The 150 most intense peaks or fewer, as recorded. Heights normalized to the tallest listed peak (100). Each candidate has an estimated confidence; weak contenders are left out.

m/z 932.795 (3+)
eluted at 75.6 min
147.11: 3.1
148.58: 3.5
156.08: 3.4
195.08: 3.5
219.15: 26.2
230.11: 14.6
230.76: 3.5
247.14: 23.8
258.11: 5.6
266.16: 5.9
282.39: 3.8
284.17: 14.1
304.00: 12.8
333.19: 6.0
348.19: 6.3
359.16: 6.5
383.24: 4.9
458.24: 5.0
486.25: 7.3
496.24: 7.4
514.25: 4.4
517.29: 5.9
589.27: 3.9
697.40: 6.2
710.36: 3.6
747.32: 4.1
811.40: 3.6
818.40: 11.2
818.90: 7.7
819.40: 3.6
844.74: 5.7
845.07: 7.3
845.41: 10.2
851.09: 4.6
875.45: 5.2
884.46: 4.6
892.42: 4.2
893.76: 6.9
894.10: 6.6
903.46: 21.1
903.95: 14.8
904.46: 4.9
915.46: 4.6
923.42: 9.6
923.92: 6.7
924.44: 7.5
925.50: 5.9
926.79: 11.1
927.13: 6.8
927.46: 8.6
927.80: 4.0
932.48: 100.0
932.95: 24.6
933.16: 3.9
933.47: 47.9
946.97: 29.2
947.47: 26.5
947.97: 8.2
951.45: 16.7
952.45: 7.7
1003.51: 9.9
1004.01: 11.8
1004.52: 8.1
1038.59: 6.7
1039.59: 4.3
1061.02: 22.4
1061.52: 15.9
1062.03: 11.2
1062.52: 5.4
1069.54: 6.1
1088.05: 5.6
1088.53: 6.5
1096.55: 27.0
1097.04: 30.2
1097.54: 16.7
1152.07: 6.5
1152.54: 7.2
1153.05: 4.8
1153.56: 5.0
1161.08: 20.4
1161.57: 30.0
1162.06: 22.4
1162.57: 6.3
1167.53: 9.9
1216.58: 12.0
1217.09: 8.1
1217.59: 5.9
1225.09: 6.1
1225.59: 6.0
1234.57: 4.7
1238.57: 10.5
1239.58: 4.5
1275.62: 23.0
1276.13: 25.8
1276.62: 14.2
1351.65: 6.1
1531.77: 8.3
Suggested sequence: VFTQEADLSGITDDHELEVSQVVHK
Estimated probability: 99%
Next best: none
Calculated monoisotopic mass: 2795.3614 Da | Explained intensity: 50% | Bonds covered: 16 of 24 | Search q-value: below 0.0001 | Neutral mass: 2795.363 Da | Residues the ladder does not order: V1-F2, G10-I11, T12-D13, D14-E16, E18-V19, S20-V22
Matched peaks:
147.11: y1
284.17: y2
383.24: y3
697.40: y6
925.50: y8
1038.59: y9
710.36: y12^2
818.40: y14^2
903.46: y16^2
946.97: y17^2
1003.51: y18^2
1061.02: y19^2
1096.55: y20^2
1161.08: y21^2
1225.09: y22^2
1275.62: y23^2
247.14: b2
348.19: b3
266.16: y2-H2O
1088.05: y20-NH3^2
1152.07: y21-H2O^2
1152.54: y21-NH3^2
1216.58: y22-NH3^2
458.24: b4-H2O
219.15: a2
926.79: p-H2O^3
230.11: int TQ
258.11: int QE
818.90: y14^2 13C
819.40: y14^2 13C2
903.95: y16^2 13C
904.46: y16^2 13C2
927.13: p-H2O^3 13C
927.46: p-H2O^3 13C2
927.80: p-H2O^3 13C3
947.47: y17^2 13C
947.97: y17^2 13C2
1004.01: y18^2 13C
1039.59: y9 13C
1061.52: y19^2 13C
1062.03: y19^2 13C2
1062.52: y19^2 13C3
1153.05: y21-NH3^2 13C
1217.09: y22-NH3^2 13C
1217.59: y22-NH3^2 13C2
1225.59: y22^2 13C
1276.13: y23^2 13C
1276.62: y23^2 13C2

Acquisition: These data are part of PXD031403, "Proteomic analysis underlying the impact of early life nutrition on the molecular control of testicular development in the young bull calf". The sample analysed here came from Bos taurus. The sample: material: testes parenchyma. Digestion enzyme: trypsin. Spectra were acquired by HCD fragmentation; the instrument was Q Exactive.